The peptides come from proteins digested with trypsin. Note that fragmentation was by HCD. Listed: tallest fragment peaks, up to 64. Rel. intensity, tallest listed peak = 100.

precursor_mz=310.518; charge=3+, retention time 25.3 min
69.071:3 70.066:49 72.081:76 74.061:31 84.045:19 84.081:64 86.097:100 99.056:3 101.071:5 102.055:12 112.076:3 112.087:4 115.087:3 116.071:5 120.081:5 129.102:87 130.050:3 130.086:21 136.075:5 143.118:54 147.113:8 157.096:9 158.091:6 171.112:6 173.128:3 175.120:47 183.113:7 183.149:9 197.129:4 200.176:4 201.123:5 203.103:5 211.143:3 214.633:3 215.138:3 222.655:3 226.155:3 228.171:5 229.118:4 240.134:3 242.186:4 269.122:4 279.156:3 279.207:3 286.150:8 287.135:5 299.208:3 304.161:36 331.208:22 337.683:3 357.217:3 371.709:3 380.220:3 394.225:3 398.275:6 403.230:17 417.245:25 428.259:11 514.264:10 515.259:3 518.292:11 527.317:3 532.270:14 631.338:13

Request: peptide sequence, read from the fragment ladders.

The precursor is at m/z 310.518, its charge is 3+, and its neutral mass is 928.532 Da.

y series, reading in from the C-terminus, initial value water plus a proton (19.018):
y1 175.120: +156.102 = R
y2 304.161: +129.041 = E
y3 403.230: +99.069 = V
y4 532.270: +129.040 = a mass that would fit E
y5 631.338: +99.068 = V
Subtract the last y ion from the whole peptide (MH+): 298.20 = an unassigned stretch

b series (read from the N-terminus; start 1.007, a proton):
b2 171.112: +170.105 = tentatively A + V, or G + L/I, order unknown
b3 299.208: +128.096 = K
b4 398.275: +99.067 = V
b5 527.317: +129.042 = a mass that would fit E
What remains between the final b ion and the whole peptide (MH+, less water)? 384.21 = an unassigned stretch

Result: [gap 170.105]KV[gap 129.042]VER, incomplete where a mass is shown.

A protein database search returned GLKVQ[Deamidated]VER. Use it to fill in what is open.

170.105 Da is GL, whose residues add up to 170.106.
129.042 Da is Q[Deamidated], whose residues add up to 129.043.
Whole peptide: calculated 928.534 Da, measured 928.532.

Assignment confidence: 0.99
Fragment ions:
y_1 +R: 175.120
y_2 +E: 304.161
y_3 +V: 403.230
y_4 +Q[Deamidated]: 532.270
y_5 +V: 631.338
y_6^2 +K: 380.220
b_2 +GL: 171.112
b_3 +K: 299.208
b_4 +V: 398.275
b_5 +Q[Deamidated]: 527.317
y_1-NH3: 158.091
y_2-H2O: 286.150
y_2-NH3: 287.135
y_4-H2O: 514.264
y_6-NH3^2: 371.709
a_2: 143.118
int(KV-CO): 200.176
int(VQ[Deamidated]-CO): 201.123
int(KV): 228.171
int(VQ[Deamidated]): 229.118
int(LK): 242.186
imm(V): 72.081
imm(E-H2O): 84.045
imm(K-NH3): 84.081
imm(L/I): 86.097
imm(E): 102.055
imm(R-NH3): 112.087